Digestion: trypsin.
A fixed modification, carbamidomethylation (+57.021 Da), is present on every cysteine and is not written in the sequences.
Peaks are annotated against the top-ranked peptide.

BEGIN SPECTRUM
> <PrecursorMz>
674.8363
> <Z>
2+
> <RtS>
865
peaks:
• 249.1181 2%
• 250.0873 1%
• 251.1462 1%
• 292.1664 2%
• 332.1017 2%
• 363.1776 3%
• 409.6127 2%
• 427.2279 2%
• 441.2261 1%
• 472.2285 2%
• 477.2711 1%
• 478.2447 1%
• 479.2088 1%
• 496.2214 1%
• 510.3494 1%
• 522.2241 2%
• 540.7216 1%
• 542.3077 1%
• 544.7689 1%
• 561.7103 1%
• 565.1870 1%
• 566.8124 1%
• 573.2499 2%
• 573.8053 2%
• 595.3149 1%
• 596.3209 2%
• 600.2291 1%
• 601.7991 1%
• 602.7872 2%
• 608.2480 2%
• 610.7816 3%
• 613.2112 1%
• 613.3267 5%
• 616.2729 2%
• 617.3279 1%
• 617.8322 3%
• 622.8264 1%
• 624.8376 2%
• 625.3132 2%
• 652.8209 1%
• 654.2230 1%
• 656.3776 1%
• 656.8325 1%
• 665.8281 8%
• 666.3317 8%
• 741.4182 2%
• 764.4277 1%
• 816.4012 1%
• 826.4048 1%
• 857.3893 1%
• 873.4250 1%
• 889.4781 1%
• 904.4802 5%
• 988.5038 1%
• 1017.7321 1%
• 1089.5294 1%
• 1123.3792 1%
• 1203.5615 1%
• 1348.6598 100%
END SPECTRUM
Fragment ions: 363.1776 [y3]; 613.3267 [y5]; 741.4182 [y6]; 904.4802 [y7]; 573.8053 [y9 2+]; 617.3279 [y10 2+]; 332.1017 [b3]; 608.2480 [b5]; 873.4250 [b7]; 601.7991 [b10 2+]; 595.3149 [y5-H2O]; 665.8281 [parent-H2O 2+]; 666.3317 [parent-NH3 2+]; 1348.6598 [parent]
Rank 1: DSEIYKHLTDK, 99%
Calculated monoisotopic mass: 1347.6670 Da; Mass error: -6.7 ppm; Matched intensity: 68%; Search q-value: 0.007; Neutral mass: 1347.658 Da